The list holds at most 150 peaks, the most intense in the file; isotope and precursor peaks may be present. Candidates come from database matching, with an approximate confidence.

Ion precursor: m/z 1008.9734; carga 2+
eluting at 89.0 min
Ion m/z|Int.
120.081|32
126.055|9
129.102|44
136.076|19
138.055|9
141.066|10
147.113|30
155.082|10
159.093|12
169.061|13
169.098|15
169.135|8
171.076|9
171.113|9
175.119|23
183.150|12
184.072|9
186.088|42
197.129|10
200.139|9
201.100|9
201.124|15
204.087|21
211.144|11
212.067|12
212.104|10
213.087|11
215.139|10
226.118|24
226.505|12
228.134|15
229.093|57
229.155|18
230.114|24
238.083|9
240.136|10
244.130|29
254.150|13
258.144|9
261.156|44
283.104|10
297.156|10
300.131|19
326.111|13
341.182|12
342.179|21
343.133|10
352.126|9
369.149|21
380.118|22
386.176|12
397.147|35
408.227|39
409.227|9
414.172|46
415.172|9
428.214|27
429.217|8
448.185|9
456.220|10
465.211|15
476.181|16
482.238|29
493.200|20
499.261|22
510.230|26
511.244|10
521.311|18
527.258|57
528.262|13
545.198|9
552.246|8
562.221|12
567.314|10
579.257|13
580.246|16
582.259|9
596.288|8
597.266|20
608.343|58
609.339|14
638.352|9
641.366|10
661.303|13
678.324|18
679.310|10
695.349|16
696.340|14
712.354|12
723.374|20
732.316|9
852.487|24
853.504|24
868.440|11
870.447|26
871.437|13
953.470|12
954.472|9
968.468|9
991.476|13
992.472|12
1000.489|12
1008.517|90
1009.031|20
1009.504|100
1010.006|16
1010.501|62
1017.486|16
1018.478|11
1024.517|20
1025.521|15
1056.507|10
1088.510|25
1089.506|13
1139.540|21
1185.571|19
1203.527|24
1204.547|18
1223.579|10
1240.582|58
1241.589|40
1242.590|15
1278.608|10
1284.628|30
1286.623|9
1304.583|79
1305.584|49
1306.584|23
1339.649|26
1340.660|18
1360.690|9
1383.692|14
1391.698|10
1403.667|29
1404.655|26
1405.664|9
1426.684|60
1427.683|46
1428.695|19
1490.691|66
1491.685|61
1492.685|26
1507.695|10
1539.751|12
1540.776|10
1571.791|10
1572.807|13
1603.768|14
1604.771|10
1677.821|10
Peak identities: 147.113 y1, 261.156 y2, 408.227 y3, 521.311 y4, 608.343 y5, 723.374 y6, 870.447 y7, 1017.486 y8, 1088.510 y9, 1203.527 y10, 1304.583 y11, 1403.667 y12, 1490.691 y13, 1603.768 y14, 186.088 b2, 300.131 b3, 414.172 b4, 527.258 b5, 1000.489 b10, 129.102 y1-H2O, 244.130 y2-NH3, 953.470 y8-CH4SO, 1024.517 y9-CH4SO, 1139.540 y10-CH4SO, 1240.582 y11-CH4SO, 1339.649 y12-CH4SO, 1426.684 y13-CH4SO, 169.061 b2-NH3, 283.104 b3-NH3, 397.147 b4-NH3, 510.230 b5-NH3, 596.288 b6-H2O, 597.266 b6-NH3, 695.349 b7-H2O, 696.340 b7-NH3, 499.261 a5, 200.139 internal NL-CO, 201.100 internal NN-CO, 201.124 internal LS, 228.134 internal NL, 229.093 internal NN, 342.179 internal NNL, 456.220 internal NNNL, 120.081 immonium F, 409.227 y3 isotope, 415.172 b4 isotope, 528.262 b5 isotope, 954.472 y8-CH4SO isotope, 1025.521 y9-CH4SO isotope, 1089.506 y9 isotope, 1241.589 y11-CH4SO isotope, 1242.590 y11-CH4SO 2nd isotope, 1305.584 y11 isotope, 1306.584 y11 2nd isotope, 1340.660 y12-CH4SO isotope, 1427.683 y13-CH4SO isotope, 1428.695 y13-CH4SO 2nd isotope, 1491.685 y13 isotope, 1492.685 y13 2nd isotope, 1604.771 y14 isotope
First choice: ANNNLSVTDAM[+15.9949]FDSLFNK
Match confidence: high, 99%
Modifications: oxidation on M11
Monoisotopic mass: 2015.9259 Da
Precursor mass error: +3.2 ppm
Share of listed intensity explained: 54%
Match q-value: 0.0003
Measured neutral mass: 2015.932 Da
Order taken from the database: A1-N2

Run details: Derived from Sporothrix sp. Digestion: trypsin. Note that the data were acquired on Orbitrap Exploris 480 with HCD fragmentation.